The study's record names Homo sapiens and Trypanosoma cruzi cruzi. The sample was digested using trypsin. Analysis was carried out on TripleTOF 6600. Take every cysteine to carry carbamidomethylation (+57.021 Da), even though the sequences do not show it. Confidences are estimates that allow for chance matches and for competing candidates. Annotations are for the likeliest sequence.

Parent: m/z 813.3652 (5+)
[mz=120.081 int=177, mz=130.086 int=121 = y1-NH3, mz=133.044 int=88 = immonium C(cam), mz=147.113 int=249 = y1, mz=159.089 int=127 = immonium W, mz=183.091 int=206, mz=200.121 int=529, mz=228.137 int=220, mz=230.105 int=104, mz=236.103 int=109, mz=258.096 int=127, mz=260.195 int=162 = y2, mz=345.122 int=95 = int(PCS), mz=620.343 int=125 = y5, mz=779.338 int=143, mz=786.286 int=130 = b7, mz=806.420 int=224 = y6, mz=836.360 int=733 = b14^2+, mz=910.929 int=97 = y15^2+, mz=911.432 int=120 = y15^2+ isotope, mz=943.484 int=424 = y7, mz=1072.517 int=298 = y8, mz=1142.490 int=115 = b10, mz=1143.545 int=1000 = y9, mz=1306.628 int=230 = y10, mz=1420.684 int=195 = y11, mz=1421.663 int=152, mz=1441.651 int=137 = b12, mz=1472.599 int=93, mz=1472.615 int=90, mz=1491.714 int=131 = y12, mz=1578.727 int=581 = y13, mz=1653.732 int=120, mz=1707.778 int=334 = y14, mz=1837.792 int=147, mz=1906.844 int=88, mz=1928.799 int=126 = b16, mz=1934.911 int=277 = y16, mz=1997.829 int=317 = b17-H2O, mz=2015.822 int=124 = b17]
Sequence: AQSSCHDKLDWLDDPCSLNIESANYAEHWCSLLK, very strong, 99%
Theoretical neutral mass: 4061.7982 Da
Mass error: -2.1 ppm
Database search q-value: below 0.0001
Protein match: Mucin-2 (MUC2, Q02817)
Residues: 559-592
Protein's organism: Homo sapiens
Observed mass: 4061.790 Da